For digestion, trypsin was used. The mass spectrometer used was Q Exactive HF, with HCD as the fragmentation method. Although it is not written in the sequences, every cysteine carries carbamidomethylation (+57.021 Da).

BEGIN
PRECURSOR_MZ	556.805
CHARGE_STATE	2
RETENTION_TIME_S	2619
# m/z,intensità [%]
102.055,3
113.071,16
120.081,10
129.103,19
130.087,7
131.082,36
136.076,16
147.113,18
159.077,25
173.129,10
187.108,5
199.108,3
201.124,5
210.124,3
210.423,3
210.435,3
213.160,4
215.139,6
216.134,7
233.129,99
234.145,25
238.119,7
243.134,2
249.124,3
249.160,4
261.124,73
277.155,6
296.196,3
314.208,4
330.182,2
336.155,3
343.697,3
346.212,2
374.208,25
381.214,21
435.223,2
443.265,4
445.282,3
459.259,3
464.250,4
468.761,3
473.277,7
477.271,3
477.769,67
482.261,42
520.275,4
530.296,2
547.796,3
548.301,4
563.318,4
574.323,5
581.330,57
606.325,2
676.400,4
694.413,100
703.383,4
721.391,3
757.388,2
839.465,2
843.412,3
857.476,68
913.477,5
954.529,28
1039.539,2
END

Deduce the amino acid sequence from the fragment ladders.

Neutral mass 1111.595 Da (precursor m/z 556.805, 2+).

y series, C-terminal residue first, counted from water plus a proton (19.018):
y1 147.113: +128.095 = K
y2 234.145: +87.032 = S
y3 381.214: +147.069 = F
y4 482.261: +101.047 = T
y5 581.330: +99.069 = V
y6 694.413: +113.083 = L/I
y7 857.476: +163.063 = Y
y8 954.529: +97.053 = P
From the end of the y ladder to the whole peptide (MH+): 158.07 = a gap that fits A + S, or G + T (order open)

So far the sequence reads (158.07 Da)PYLVTFSK, with masses in place of the unread parts. I and L are not distinguished.

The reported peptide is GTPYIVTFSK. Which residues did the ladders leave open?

158.07: GT, 158.069 by calculation
Peptide mass: 1111.591 Da (calculated).

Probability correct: 99%
Annotation:
120.08,imm(F)
129.10,y1-18
130.09,y1-17
131.08,a2
136.08,imm(Y)
147.11,y1
159.08,b2
173.13,internal-VT-28
199.11,internal-TP
201.12,internal-VT
213.16,internal-IV
216.13,y2-18
233.13,internal-PY-28
234.15,y2
238.12,b3-18
249.12,internal-TF
249.16,internal-YI-28
261.12,internal-PY
277.16,internal-YI
296.20,internal-IVT-18
314.21,internal-IVT
336.16,internal-TFS
374.21,internal-PYI
381.21,y3
435.22,internal-VTFS
464.25,y4-18
468.76,y8-18^2
473.28,internal-PYIV
477.27,internal-YIVT
477.77,y8^2
482.26,y4
547.80,prec-18^2
548.30,prec-18^2 isotope
563.32,y5-18
574.32,internal-PYIVT
581.33,y5
676.40,y6-18
694.41,y6
721.39,internal-PYIVTF
839.47,y7-18
857.48,y7
954.53,y8